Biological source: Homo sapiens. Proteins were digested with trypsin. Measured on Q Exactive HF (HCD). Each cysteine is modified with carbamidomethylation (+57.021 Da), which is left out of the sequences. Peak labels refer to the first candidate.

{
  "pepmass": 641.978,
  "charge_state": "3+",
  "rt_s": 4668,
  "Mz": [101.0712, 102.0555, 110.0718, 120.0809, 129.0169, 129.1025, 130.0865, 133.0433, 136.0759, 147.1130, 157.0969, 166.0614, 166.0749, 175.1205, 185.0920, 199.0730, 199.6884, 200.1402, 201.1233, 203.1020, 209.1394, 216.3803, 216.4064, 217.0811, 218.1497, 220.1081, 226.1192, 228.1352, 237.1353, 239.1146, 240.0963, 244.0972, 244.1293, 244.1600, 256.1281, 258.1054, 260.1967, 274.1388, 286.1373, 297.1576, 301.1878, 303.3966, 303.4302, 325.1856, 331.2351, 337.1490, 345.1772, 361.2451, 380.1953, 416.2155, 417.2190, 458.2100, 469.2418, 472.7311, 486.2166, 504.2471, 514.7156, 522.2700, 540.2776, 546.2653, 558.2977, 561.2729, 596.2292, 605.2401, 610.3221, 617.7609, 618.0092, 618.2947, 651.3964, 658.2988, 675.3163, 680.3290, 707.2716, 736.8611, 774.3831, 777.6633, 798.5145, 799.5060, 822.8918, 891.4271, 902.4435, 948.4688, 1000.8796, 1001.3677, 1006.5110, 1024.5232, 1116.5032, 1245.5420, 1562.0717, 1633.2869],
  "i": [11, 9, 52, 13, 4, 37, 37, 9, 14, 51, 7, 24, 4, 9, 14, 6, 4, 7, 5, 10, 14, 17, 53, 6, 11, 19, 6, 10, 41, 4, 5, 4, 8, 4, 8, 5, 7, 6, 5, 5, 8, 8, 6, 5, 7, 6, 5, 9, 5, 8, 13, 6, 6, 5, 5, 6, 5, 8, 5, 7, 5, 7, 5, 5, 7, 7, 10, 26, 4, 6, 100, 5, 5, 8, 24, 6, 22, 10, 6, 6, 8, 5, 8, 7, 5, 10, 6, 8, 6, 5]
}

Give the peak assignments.
y1 (175.12); y5 (417.22); y6 (504.25); y7 (561.27); y8 (618.29); y9 (675.32); y10 (774.38); y11 (902.44); b2 (203.10); b3 (274.14); b4 (345.18); b5 (416.22); y9-NH3 (658.30); b2-H2O (185.09); b3-H2O (256.13); b6-H2O (469.24); b7-H2O (540.28); internal TAA-H2O (226.12); internal TAA (244.13); imm(Q) (101.07); imm(E) (102.06); imm(F) (120.08)

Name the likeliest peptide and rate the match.
1) TTAAAAATFSEQVGGGSGGAGR - near certain